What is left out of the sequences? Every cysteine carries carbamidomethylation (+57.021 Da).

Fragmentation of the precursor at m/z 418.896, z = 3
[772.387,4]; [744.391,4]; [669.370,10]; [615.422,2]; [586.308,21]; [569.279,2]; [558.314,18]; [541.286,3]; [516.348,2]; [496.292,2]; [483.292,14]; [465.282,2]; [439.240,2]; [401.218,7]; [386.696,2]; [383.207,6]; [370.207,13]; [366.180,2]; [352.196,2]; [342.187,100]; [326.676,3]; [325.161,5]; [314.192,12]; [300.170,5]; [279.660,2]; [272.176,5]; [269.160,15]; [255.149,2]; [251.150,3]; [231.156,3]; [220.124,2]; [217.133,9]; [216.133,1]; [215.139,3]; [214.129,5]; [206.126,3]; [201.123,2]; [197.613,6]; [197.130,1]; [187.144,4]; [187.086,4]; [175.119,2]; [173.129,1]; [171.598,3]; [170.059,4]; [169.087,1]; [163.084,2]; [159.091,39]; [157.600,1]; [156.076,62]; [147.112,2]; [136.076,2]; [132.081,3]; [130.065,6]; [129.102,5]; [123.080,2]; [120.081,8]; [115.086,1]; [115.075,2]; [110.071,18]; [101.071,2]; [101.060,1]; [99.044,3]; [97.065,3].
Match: RGQPFWLTLH
P(correct): 99%
Runners-up: none
PTMs: none
Share of listed intensity explained: 82%
Source protein: Protein-glutamine gamma-glutamyltransferase 2 (TGM2, P21980)
Position in protein: 35-44
Taxon: Homo sapiens
Annotated peaks: b3+ = 342.19; y1+ = 156.08; imm. W = 159.09; b5+ = 586.31; imm. H = 110.07; a5+ = 558.31; y2+ = 269.16; y4+ = 483.29; y3+ = 370.21; a3+ = 314.19; y5+ = 669.37; imm. F = 120.08; internal-WLT = 401.22; internal-WLT-H2O = 383.21; b3-NH3+ = 325.16; internal-WL = 300.17; internal-WL-CO = 272.18; b2+ = 214.13; internal-LT-CO = 187.14; a6+ = 744.39; b6+ = 772.39; b3++ = 171.60; y2-H2O+ = 251.15; internal-LT = 215.14; b4+ = 439.24; b6++ = 386.70; y4-H2O+ = 465.28; b4++ = 220.12; y3-H2O+ = 352.20; b5-NH3+ = 569.28; b3-NH3++ = 163.08; imm. Q = 101.07; internal-LT-H2O = 197.13

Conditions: Organism: Homo sapiens. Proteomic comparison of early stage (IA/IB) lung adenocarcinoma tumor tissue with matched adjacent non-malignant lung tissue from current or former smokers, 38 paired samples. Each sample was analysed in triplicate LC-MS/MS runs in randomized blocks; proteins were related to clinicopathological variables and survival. The sample: material: lung tissue; clinical group: adjacent non-malignant lung tissue; method: nanoLC-MS/MS, Q Exactive Plus, data-dependent, label-free. The experiment used HCD for fragmentation.